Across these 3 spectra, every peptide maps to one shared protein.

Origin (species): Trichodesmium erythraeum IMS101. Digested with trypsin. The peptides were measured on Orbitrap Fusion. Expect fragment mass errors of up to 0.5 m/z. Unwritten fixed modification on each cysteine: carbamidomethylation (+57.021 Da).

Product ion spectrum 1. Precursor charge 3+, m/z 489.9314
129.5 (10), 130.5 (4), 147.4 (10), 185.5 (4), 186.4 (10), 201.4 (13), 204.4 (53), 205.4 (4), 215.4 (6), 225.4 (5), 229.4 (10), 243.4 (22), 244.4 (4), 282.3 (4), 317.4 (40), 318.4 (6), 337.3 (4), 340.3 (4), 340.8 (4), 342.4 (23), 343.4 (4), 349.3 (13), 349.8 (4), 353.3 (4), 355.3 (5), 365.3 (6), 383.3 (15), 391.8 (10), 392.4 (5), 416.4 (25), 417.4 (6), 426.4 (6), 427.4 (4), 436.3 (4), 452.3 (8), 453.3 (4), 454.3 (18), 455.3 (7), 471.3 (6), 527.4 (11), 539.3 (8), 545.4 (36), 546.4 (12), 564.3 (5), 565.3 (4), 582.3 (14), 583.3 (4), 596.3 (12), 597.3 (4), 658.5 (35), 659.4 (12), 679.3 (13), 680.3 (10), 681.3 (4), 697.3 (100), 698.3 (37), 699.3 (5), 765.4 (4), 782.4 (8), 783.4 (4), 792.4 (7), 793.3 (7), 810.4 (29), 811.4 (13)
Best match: TGSHAQDILEVIGK
ID confidence: 0.99
Fragment ions: 147.4: y1; 204.4: y2; 317.4: y3; 349.3: b7++; 383.3: b4; 416.4: y4; 417.4: y4 isotope; 436.3: b5-H2O; 454.3: b5; 455.3: b5 isotope; 545.4: y5; 546.4: y5 isotope; 564.3: b6-H2O; 582.3: b6; 583.3: b6 isotope; 658.5: y6; 659.4: y6 isotope; 679.3: b7-H2O; 697.3: b7; 698.3: b7 isotope; 810.4: b8; 811.4: b8 isotope

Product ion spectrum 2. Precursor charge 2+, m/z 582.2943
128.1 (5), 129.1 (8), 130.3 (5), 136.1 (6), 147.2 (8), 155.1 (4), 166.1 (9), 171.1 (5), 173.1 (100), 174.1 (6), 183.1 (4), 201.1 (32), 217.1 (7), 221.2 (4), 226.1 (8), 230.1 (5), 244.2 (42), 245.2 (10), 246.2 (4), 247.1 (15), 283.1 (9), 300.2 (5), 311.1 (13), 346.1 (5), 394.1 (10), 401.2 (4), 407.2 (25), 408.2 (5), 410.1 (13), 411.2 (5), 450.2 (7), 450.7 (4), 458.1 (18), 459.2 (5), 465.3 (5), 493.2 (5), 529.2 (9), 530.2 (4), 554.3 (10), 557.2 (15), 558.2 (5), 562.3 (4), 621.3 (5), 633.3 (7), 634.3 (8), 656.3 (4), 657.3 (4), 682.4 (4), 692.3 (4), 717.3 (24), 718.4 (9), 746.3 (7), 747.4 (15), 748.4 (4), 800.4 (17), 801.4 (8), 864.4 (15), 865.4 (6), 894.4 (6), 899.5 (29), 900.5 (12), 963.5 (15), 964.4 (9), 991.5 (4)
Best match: TVVM[Oxidation]YFYPK
ID confidence: 0.99
Fragment ions: 129.1: y1-H2O; 136.1: immonium Y; 147.2: y1; 173.1: a2; 183.1: b2-H2O; 201.1: b2; 226.1: y2-H2O; 244.2: y2; 283.1: b3-NH3; 300.2: b3; 407.2: y3; 408.2: y3 isotope; 554.3: y4; 717.3: y5; 718.4: y5 isotope; 864.4: y6; 865.4: y6 isotope; 963.5: y7; 964.4: y7 isotope

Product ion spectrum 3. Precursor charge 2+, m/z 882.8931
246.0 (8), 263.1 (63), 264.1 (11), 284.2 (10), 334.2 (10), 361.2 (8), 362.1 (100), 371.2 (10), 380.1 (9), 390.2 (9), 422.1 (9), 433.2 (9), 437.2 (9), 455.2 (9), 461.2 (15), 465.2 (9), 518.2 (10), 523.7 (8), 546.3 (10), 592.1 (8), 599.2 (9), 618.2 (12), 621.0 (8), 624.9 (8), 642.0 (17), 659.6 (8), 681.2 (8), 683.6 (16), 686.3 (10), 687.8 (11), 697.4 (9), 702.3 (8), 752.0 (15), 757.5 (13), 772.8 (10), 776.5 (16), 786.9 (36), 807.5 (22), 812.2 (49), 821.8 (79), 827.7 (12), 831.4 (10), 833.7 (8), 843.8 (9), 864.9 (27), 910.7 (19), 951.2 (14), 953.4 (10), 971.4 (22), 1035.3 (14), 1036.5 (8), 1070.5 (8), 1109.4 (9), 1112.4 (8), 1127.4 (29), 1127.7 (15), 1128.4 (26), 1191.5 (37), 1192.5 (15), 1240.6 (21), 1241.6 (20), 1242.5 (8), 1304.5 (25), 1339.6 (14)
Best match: DM[Oxidation]VVLGVSM[Oxidation]DDEASHK
ID confidence: 0.99
Fragment ions: 263.1: b2; 284.2: y2; 334.2: a3; 362.1: b3; 371.2: y3; 433.2: a4; 461.2: b4; 518.2: y9++; 546.3: a5; 686.3: y6; 752.0: y14++; 1035.3: y9; 1036.5: y9 isotope; 1191.5: y11; 1192.5: y11 isotope; 1304.5: y12

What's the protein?
thioredoxin-dependent peroxiredoxin (Tery_3959, Q10XN9).

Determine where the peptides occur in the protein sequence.
TVVMYFYPK (31-39), DMVVLGVSMDDEASHK (63-78), TGSHAQDILEVIGK (132-145).

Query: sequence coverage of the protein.
Of the 146 residues in the protein, the peptides cover 39, or 27%.